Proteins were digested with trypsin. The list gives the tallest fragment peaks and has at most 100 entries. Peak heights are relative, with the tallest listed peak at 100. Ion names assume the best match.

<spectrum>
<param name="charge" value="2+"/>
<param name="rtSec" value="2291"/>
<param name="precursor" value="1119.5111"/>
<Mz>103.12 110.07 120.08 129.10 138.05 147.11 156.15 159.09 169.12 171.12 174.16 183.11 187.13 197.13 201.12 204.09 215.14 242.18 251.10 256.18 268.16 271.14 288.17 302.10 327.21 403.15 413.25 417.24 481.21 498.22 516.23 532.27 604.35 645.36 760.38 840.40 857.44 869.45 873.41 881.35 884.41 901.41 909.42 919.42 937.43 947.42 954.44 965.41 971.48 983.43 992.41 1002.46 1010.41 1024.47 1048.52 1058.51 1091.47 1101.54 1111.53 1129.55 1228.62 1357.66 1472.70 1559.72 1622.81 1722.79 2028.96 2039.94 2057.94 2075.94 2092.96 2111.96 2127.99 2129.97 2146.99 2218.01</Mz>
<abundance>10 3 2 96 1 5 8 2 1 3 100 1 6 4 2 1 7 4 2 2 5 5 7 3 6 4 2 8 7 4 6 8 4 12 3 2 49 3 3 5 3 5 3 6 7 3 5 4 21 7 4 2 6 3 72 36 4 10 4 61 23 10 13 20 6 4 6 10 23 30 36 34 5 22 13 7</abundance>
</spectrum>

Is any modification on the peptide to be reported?
Nope.

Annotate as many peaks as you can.
y3 417.24, y4 532.27, y5 645.36, y6 760.38, y7 857.44, y8 971.48, y9 1058.51, y10 1129.55, y11 1228.62, y12 1357.66, y13 1472.70, y14 1559.72, y15 1722.79, b2 215.14, b5 516.23, b8 881.35, y7-NH3 840.40, y8-NH3 954.44, y10-H2O 1111.53, b2-H2O 197.13, b5-H2O 498.22, internal ADD 302.10, internal TADD 403.15

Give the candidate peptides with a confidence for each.
* LTADDYSDEVASNPDIDELR - 99%